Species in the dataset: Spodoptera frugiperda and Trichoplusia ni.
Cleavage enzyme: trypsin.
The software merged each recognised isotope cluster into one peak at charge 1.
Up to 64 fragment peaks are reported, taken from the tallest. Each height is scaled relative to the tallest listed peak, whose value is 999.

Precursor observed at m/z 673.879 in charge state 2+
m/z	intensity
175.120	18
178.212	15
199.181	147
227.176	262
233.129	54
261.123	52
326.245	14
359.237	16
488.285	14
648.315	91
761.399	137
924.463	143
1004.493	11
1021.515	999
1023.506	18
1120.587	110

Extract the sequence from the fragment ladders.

Taking the precursor at m/z 673.879 with its charge of 2+, we get a neutral mass of 1345.743 Da.

From the C-terminus, the y series, with water plus one proton (19.018) as its origin:
y1 175.120: +156.102 = R
y3 359.237: +184.117 = possibly A + L/I (order not shown)
y4 488.285: +129.048 = E
y5 648.315: +160.030 = C(+57.02)
y6 761.399: +113.084 = L/I
y7 924.463: +163.064 = Y
y8 1021.515: +97.052 = P
y9 1120.587: +99.072 = V
Spacing between the final y ion and MH+: 226.16 = possibly L/I + L/I

b-ion series, N-terminus onward, starting at 1.007 (a proton):
b2 227.176: +226.169 = possibly L/I + L/I
b3 326.245: +99.069 = V

That gives [226.169]VPYLC(cam)E[184.117]R; these steps do not settle the rest. L stands for leucine or isoleucine, which have the same mass.

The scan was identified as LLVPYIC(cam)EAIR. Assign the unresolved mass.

226.169 = LL (calculated 226.168)
184.117 = AI (calculated 184.121)
Calculated mass 1345.743 Da; observed 1345.743 Da.

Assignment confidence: 99%
Interpreted peaks: 175.120 -> y1, 199.181 -> a2, 227.176 -> b2, 233.129 -> PY-28 internal, 261.123 -> PY internal, 326.245 -> b3, 359.237 -> y3, 488.285 -> y4, 648.315 -> y5, 761.399 -> y6, 924.463 -> y7, 1004.493 -> y8-17, 1021.515 -> y8, 1120.587 -> y9